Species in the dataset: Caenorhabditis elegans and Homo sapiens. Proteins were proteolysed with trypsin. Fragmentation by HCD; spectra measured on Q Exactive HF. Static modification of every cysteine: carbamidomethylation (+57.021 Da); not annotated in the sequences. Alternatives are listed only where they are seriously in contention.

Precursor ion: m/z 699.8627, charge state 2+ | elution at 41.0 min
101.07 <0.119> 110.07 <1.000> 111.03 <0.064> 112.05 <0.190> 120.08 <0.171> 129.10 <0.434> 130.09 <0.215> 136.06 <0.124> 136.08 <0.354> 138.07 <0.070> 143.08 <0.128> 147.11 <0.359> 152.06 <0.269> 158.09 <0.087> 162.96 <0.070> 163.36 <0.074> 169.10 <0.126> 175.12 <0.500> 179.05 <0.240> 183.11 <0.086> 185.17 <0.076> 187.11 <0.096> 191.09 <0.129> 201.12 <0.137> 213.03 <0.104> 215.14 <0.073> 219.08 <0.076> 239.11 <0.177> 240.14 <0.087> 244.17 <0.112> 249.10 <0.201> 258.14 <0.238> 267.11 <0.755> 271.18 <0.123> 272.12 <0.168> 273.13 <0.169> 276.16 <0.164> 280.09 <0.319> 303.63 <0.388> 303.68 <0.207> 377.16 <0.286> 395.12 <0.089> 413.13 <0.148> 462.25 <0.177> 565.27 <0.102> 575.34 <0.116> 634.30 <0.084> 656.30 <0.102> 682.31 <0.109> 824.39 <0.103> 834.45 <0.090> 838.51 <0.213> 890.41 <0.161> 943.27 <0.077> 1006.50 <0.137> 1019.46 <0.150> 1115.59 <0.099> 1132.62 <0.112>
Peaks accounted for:
  147.11 y1 +K
  276.16 y2 +E
  462.25 y4 +SV
  575.34 y5 +L
  834.45 y8 +STA
  1132.62 y11 +QGL
  267.11 b2 +HE
  565.27 b5 +QGL
  824.39 b8 +STA
  129.10 y1-H2O
  130.09 y1-NH3
  258.14 y2-H2O
  1115.59 y11-NH3
  249.10 b2-H2O
  377.16 b3-H2O
  634.30 b6-H2O
  1006.50 b10-H2O
  239.11 a2
  169.10 int SV-H2O
  183.11 int LS-H2O
  187.11 int SV
  201.12 int LS
  101.07 imm Q
  110.07 imm H
Proposed sequence: HEQGLSTALSVEK (0.99)
Modified residues: none
Matched intensity: 50%
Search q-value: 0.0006
Protein: Splicing factor 45 (RBM17, Q96I25)
Location: 257-269
Precursor neutral mass: 1397.711 Da
Residues the ladder does not order: H1-E2, Q3-L5, S6-A8, S10-V11